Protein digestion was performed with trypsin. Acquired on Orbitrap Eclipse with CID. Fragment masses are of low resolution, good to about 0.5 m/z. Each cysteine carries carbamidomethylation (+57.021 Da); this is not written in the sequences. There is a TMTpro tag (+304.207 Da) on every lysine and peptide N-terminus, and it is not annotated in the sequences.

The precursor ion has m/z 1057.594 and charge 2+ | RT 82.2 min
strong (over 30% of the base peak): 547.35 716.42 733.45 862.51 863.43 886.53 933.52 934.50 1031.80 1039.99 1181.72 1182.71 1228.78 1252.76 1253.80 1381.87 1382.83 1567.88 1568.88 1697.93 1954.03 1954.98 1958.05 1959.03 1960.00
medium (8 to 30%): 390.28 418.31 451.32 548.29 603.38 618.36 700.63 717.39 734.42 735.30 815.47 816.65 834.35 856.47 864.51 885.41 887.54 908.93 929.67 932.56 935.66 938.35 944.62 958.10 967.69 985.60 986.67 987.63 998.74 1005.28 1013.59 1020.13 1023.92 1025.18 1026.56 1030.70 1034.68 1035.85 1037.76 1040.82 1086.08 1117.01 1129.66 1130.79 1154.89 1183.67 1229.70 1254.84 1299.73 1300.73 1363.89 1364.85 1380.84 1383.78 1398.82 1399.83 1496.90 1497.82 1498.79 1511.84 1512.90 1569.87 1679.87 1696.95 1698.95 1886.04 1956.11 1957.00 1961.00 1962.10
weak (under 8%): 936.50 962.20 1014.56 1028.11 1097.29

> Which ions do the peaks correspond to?
- y7, 603.38
- y8, 716.42
- y9, 815.47
- y10, 886.53
- y11, 985.60
- y13, 1181.72
- y14, 1252.76
- y15, 1381.87
- y16, 1496.90
- y17, 1567.88
- y18, 1696.95
- b1, 418.31
- b2, 547.35
- b3, 618.36
- b4, 733.45
- b5, 862.51
- b6, 933.52
- b7, 1030.70
- b8, 1129.66
- b9, 1228.78
- b10, 1299.73
- b11, 1398.82
- b12, 1511.84
- b13, 1568.88
- y18-NH3, 1679.87
- b11-H2O, 1380.84
- a1, 390.28
- b2 isotope, 548.29
- y8 isotope, 717.39
- b4 isotope, 734.42
- b5 isotope, 863.43
- y10 isotope, 887.54
- b6 isotope, 934.50
- y11 isotope, 986.67
- b9 isotope, 1229.70
- y14 isotope, 1253.80
- b10 isotope, 1300.73
- b11 isotope, 1399.83
- b13 isotope, 1569.87

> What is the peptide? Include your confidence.
IEADEAPVVAVLGSGGGLR 0.99

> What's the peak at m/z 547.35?
The signal at m/z 547.35 is annotated b2: the first 2 residues (IE), charge 1+.

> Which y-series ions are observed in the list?
y7, y8, y9, y10, y11, y13, y14, y15, y16, y17 and y18.

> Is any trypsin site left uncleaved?
None.

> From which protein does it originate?
Cytosolic phospholipase A2 gamma (PLA2G4C, Q9UP65), residues 36 to 54.